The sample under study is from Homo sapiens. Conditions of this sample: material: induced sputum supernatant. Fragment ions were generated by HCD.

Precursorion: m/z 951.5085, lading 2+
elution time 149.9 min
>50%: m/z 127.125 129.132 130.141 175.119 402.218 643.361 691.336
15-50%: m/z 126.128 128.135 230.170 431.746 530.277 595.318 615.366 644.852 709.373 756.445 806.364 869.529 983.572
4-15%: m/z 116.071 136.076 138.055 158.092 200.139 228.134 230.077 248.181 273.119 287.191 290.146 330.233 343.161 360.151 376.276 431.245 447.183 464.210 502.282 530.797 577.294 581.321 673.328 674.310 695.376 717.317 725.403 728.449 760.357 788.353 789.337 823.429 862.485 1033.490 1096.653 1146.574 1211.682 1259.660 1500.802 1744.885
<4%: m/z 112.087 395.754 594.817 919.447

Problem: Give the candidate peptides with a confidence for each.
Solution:
- TKGDQLILNLN[Deamidated]NISSDR	90%

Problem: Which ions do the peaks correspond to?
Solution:
  175.119 y1
  290.146 y2
  464.210 y4
  577.294 y5
  691.336 y6
  806.364 y7
  919.447 y8
  1033.490 y9
  1146.574 y10
  1259.660 y11
  1500.802 y13
  158.092 y1-NH3
  273.119 y2-NH3
  360.151 y3-NH3
  447.183 y4-NH3
  673.328 y6-H2O
  674.310 y6-NH3
  788.353 y7-H2O
  789.337 y7-NH3
  343.161 int. NLN[Deamidated]
  112.087 imm R-NH3

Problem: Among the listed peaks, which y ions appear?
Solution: y1, y2, y4, y5, y6, y7, y8, y9, y10, y11 and y13.

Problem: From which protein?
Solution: BPI fold-containing family B member 1 (BPIFB1, Q8TDL5), residues 390 to 406.

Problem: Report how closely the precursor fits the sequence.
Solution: The expected m/z is 951.5000, making the error +8.9 ppm.

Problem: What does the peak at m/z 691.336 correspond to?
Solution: m/z 691.336 is identified as y6, representing the last 6 residues (NISSDR), charge 1+.